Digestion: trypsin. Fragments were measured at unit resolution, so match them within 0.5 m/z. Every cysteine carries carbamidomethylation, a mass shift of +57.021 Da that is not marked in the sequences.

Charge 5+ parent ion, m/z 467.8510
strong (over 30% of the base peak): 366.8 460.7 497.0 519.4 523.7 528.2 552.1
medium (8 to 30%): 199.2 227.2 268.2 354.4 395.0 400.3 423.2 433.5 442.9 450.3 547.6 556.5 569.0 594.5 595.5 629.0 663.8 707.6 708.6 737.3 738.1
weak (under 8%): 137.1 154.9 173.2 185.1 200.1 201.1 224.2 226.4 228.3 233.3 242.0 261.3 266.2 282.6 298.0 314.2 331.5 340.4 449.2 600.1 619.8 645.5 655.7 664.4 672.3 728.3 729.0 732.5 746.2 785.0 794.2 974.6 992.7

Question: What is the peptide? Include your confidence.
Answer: IIGHNDK[+8.0142]GELNGSFLPLAHER[+10.0083], high, 99%

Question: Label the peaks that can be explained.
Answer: 366.8 [y6(2+)] | 497.0 [y8(2+)] | 423.2 [y7(2+)] | 569.0 [y10(2+)] | 227.2 [b2] | 199.2 [a2] | 629.0 [b12(2+)] | 268.2 [b5(2+)] | 663.8 [b13-H2O(2+) or b13-NH3(2+)] | 732.5 [y6] | 746.2 [b14(2+)] | 185.1 [y1] | 672.3 [b13(2+)] | 619.8 [b12-H2O(2+)] | 226.4 [y3(2+)] | 314.2 [y2] | 266.2 [b3-H2O]

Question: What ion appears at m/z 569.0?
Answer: The peak at m/z 569.0 is y10(2+): the last 10 residues (GSFLPLAHER), charge 2+.

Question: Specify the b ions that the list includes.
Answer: b2, b5, b12, b13 and b14.

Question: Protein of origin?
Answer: Conserved virulence factor B (cvfB, Q99U93), residues 205 to 225.

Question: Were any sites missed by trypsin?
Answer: Missed cleavages: none.